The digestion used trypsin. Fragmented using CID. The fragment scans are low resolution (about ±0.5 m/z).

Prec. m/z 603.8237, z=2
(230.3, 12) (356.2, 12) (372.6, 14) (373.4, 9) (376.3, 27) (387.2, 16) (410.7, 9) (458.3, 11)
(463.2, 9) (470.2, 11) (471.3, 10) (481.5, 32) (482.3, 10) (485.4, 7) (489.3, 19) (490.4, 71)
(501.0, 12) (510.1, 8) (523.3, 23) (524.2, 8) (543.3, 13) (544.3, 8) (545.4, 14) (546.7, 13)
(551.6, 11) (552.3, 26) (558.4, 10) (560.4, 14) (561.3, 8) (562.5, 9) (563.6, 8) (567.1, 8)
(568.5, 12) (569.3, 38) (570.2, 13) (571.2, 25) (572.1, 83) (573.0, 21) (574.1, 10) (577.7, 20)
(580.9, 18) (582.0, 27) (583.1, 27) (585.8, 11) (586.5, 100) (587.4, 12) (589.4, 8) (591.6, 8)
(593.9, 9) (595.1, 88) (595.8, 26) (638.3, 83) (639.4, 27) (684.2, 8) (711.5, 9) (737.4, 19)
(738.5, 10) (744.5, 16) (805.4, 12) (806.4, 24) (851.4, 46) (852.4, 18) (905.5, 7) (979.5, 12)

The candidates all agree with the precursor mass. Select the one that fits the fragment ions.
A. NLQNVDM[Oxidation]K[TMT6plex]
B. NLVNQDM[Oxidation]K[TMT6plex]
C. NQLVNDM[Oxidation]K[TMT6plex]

Chosen: A (NLQNVDM[Oxidation]K[TMT6plex]). How many b and y ions does each candidate match? 12 for A, 8 for B and 8 for C.

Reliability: 99%
Marked peaks: {"595.1": "parent-18^2+", "638.3": "y3", "490.4": "y6^2+", "851.4": "y5", "569.3": "b5", "376.3": "y1", "639.4": "y3 13C", "552.3": "b5-17", "523.3": "y2", "737.4": "y4", "852.4": "y5 13C", "570.2": "b5 13C", "356.2": "b3", "979.5": "y6", "470.2": "b4", "738.5": "y4 13C", "684.2": "b6", "524.2": "y2 13C"}